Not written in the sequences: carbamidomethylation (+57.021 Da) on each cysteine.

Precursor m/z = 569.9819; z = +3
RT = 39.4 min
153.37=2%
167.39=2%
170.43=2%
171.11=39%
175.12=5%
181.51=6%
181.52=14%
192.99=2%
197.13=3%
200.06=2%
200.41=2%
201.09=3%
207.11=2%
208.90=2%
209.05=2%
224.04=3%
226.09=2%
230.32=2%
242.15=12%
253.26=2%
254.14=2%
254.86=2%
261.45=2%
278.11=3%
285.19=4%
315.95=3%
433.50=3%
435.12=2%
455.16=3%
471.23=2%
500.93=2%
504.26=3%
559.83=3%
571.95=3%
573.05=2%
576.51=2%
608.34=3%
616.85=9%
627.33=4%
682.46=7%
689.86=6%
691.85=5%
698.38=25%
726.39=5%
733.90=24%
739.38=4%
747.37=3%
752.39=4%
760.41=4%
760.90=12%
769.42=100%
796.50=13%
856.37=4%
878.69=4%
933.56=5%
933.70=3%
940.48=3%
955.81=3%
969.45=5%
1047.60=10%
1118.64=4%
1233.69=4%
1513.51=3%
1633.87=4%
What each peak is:
m/z 175.12: y1 +R
m/z 285.19: y5++
m/z 682.46: y6 +L
m/z 796.50: y7 +N
m/z 933.56: y8 +H
m/z 1047.60: y9 +N
m/z 1118.64: y10 +A
m/z 559.83: y10++
m/z 616.85: y11++ +N
m/z 698.38: y12++ +Y
m/z 733.90: y13++ +A
m/z 769.42: y14++ +A
m/z 171.11: b2 +AV
m/z 242.15: b3 +A
m/z 608.34: y11-NH3++
m/z 689.86: y12-NH3++
m/z 760.90: y14-NH3++
m/z 278.11: int YN
Putative peptide: AVAAYNANHNLPALLR (0.99)
Formula: C76H122N24O21
Calculated mass: 1706.9216 Da
Bonds covered: 11 of 15
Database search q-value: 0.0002
Protein match: EF-hand domain-containing protein (CHLRE_40g760147v5, A0A2K3CMT7)
Location: 141-156
Organism: Chlamydomonas reinhardtii

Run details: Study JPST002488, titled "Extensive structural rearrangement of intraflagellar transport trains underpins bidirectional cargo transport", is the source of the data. The sample was taken from Chlamydomonas reinhardtii. The sample: strain: CC-4422 (dhc1b-3, mt+); genotype: dhc1b-3 temperature-sensitive dynein-2 heavy chain mutant; material: cilia; treatment: 34 °C for 10 hours, in situ DSSO cross-linking; medium: Tris-acetate-phosphate (TAP); extract: DSSO cross-linked peptides, size exclusion chromatography fraction; fraction: SEC C4. Proteins were proteolysed with trypsin. Analysis was carried out on Orbitrap Eclipse.